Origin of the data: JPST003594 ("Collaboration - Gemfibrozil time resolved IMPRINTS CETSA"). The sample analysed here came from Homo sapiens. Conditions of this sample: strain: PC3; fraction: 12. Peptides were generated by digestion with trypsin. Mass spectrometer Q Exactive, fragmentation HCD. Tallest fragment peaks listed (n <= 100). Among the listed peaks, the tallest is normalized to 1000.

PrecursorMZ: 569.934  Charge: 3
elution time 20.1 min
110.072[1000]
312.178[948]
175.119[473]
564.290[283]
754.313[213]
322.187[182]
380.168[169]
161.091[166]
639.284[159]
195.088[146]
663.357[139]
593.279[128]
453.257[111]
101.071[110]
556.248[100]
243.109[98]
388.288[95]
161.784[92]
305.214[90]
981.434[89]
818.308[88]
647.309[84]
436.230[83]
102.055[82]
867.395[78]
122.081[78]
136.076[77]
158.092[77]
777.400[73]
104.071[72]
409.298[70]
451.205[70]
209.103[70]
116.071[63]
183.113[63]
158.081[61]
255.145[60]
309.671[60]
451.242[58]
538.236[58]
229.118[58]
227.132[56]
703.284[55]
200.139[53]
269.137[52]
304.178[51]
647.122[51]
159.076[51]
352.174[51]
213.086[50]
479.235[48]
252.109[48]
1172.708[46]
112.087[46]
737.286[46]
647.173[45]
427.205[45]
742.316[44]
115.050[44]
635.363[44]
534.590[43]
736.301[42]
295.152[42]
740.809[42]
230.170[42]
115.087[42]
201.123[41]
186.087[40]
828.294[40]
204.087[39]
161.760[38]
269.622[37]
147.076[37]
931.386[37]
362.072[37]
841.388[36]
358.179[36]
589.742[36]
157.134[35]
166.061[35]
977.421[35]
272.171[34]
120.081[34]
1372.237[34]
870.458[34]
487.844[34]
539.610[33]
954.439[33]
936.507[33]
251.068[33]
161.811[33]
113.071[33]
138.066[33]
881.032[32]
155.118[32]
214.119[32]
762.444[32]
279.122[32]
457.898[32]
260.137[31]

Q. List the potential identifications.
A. LAHGGQVNLDM[Oxidation]EDHR [99%]

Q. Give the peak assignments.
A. {"H immonium": 110.072, "y2": 312.178, "y1": 175.119, "b6": 564.290, "y6-64": 754.313, "b3": 322.187, "internal HGGQ": 380.168, "y5-64": 639.284, "internal HG": 195.088, "b7": 663.357, "Q immonium": 101.071, "y4": 556.248, "internal GGQ": 243.109, "y8-64": 981.434, "y6": 818.308, "b5": 436.230, "E immonium": 102.055, "y7-64": 867.395, "y1-17": 158.092, "b8": 777.400, "internal AH": 209.103, "y4-18": 538.236, "internal LD": 229.118, "y5": 703.284, "b3-18": 304.178, "internal HGG": 252.109, "R-17 immonium": 112.087, "y3": 427.205, "internal GG": 115.050, "a7": 635.363, "y2-17": 295.152, "internal LD-28": 201.123, "internal GQ": 186.087, "y4-18^2": 269.622, "y7": 931.386, "a2": 157.134, "internal VN": 214.119}